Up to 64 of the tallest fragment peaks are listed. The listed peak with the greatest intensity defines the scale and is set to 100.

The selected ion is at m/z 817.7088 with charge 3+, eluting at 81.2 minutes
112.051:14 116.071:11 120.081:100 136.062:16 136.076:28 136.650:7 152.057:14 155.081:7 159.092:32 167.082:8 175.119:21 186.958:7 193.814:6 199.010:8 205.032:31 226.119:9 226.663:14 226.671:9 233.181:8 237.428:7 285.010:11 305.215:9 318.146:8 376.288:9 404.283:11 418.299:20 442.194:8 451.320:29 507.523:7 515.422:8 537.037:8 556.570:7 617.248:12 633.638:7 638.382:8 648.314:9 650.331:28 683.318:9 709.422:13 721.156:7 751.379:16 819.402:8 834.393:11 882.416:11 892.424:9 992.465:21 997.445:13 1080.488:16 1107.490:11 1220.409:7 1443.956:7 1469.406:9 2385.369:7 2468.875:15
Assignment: [TMTpro]-ETDTMDTFVDSAWYYFR [near certain]
Error: -0.6 ppm; Organism: Homo sapiens; Observed mass: 2450.105 Da
What each peak is:
ion	m/z
y1	175.119
y4	648.314
y5	834.393
y7	992.465
y8	1107.490
b3	650.331
b4	751.379
b5	882.416
b6	997.445
b7-H2O	1080.488
immonium F	120.081
immonium Y	136.076
immonium W	159.092
cleaved tag	305.215

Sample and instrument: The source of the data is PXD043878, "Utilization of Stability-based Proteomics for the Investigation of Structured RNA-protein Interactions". The origin of the sample is Homo sapiens. Sample details: strain: LNCaP; material: nuclear lysate. Enzyme used for proteolysis: trypsin. Acquired on Orbitrap Exploris 480 with HCD.